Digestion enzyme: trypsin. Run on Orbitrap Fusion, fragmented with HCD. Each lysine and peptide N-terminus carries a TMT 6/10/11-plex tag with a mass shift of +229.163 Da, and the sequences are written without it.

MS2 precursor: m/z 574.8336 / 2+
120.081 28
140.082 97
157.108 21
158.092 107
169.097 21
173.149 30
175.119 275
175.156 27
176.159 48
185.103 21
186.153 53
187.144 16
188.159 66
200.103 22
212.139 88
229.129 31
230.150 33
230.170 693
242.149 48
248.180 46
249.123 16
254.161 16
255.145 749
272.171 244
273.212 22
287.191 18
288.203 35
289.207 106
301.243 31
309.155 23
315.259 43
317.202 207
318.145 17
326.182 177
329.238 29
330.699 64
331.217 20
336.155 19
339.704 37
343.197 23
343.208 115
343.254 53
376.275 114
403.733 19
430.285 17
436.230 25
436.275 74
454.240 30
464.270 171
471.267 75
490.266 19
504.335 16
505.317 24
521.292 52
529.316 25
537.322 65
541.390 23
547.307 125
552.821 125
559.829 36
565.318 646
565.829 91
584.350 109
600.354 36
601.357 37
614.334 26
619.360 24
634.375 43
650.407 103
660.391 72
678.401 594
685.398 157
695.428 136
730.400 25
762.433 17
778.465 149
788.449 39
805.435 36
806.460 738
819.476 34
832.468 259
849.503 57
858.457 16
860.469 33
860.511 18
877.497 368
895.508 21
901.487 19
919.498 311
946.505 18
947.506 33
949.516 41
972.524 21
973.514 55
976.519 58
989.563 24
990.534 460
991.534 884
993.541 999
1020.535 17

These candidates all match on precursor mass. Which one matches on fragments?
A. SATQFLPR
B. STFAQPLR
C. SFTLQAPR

SFTLQAPR, candidate C.

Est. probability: 99%
Assigned peaks:
  175.119 y_1 +R
  272.171 y_2 +P
  343.208 y_3 +A
  471.267 y_4 +Q
  584.350 y_5 +L
  685.398 y_6 +T
  832.468 y_7 +F
  317.202 b_1 +S
  464.270 b_2 +F
  565.318 b_3 +T
  678.401 b_4 +L
  806.460 b_5 +Q
  877.497 b_6 +A
  157.108 y_1-H2O
  158.092 y_1-NH3
  254.161 y_2-H2O
  255.145 y_2-NH3
  326.182 y_3-NH3
  454.240 y_4-NH3
  547.307 b_3-H2O
  660.391 b_4-H2O
  788.449 b_5-H2O
  860.469 b_6-NH3
  289.207 a_1
  436.275 a_2
  537.322 a_3
  650.407 a_4
  778.465 a_5
  849.503 a_6
  565.829 p-H2O^2
  169.097 int AP
  200.103 int QA
  242.149 int LQ
  249.123 int FT
  343.197 int TLQ
  490.266 int FTLQ
  120.081 imm F
  230.170 tag ion